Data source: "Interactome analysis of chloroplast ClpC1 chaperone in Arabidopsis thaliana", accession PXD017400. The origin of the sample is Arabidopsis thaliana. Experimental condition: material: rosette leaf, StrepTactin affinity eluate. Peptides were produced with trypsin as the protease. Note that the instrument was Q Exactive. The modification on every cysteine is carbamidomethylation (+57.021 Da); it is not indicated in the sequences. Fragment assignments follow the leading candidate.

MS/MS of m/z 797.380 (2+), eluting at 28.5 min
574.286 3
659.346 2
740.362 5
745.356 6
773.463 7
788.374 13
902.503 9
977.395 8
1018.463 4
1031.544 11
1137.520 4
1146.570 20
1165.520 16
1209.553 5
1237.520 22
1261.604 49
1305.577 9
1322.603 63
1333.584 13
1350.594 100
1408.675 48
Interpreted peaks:
y6+ 773.463
y7+ +E 902.503
y8+ +E 1031.544
y9+ +D 1146.570
y10+ +D 1261.604
y11+ +F 1408.675
y12++ +A 740.362
b8+ 977.395
b10+ +PY 1237.520
b11+ +L 1350.594
b11-NH3+ 1333.584
a11+ 1322.603
p-H2O++ 788.374
Shortlist:
- NAFDDEERPYLPK (confidence 0.99)
PTMs: none | Elemental formula: C71H104N18O24 | Calculated monoisotopic mass: 1592.7471 Da | Matched intensity: 88% | Precursor neutral mass: 1592.745 Da | Residues whose order the peaks leave open: P9-Y10, P12-K13